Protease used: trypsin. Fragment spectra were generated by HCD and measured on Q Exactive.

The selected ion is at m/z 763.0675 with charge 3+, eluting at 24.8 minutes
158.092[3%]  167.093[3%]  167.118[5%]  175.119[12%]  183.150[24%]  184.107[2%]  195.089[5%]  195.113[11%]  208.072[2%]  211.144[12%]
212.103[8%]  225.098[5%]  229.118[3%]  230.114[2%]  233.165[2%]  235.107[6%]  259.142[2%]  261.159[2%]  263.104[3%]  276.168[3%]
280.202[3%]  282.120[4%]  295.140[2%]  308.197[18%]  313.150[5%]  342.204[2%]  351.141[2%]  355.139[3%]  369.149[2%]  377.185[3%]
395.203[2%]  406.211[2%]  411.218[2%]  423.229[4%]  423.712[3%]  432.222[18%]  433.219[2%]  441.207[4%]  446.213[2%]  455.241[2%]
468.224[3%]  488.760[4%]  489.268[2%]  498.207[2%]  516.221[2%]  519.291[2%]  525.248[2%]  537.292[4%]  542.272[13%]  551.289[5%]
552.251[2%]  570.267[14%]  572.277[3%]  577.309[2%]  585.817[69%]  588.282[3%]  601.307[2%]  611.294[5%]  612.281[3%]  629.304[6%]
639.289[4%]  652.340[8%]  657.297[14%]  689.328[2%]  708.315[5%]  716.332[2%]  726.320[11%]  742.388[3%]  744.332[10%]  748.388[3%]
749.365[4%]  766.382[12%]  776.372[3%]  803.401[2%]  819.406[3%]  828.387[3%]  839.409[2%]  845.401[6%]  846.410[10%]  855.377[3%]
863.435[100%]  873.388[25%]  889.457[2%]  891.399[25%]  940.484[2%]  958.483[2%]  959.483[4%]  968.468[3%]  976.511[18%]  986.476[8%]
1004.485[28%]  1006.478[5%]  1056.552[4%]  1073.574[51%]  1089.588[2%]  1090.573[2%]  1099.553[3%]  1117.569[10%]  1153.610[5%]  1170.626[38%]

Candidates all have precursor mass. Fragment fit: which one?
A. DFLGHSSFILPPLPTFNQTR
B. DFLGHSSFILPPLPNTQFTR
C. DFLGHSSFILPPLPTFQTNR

Answer: B
A count of matched b and y ions gives 18 for A, 21 for B and 17 for C.

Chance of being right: 99%
Fragment matches: 863.435: y7, 585.817: y10^2, 1073.574: y9, 1170.626: y10, 1004.485: b9, 873.388: b8-H2O, 891.399: b8, 183.150: int. LP-CO, 976.511: y8, 432.222: y7^2, 308.197: int. LPP, 570.267: b5, 657.297: b6, 542.272: a5, 211.144: int. LP, 175.119: y1, 766.382: y6, 195.113: int. PP, 726.320: b7-H2O, 1117.569: b10, 846.410: y7-NH3, 744.332: b7, 986.476: b9-H2O, 652.340: y5, 212.103: int. PN, 629.304: a6, 235.107: a2, 1153.610: y10-NH3, 167.118: int. PP-CO, 195.089: int. GH, 313.150: int. PNT, 551.289: y4, 225.098: int. HS, 423.229: y3, 488.760: y8^2, 639.289: b6-H2O, 441.207: int. PNTQ, 537.292: y9^2, 749.365: y6-NH3, 282.120: int. GHS, 959.483: y8-NH3, 1056.552: y9-NH3, 1099.553: b10-H2O, 423.712: y7-NH3^2, 263.104: b2, 276.168: y2, 167.093: int. GH-CO, 377.185: int. TQF, 158.092: y1-NH3, 588.282: int. PNTQF, 577.309: y10-NH3^2, 259.142: y2-NH3, 233.165: int. FL-CO, 261.159: int. FL, 295.140: int. PNT-H2O, 716.332: a7, 406.211: y3-NH3, 230.114: int. TQ, 395.203: int. LGHS, 519.291: int. PPLPN, 552.251: b5-H2O, 689.328: int. PNTQFT, 184.107: int. PN-CO, 455.241: int. FLGH, 369.149: int. GHSS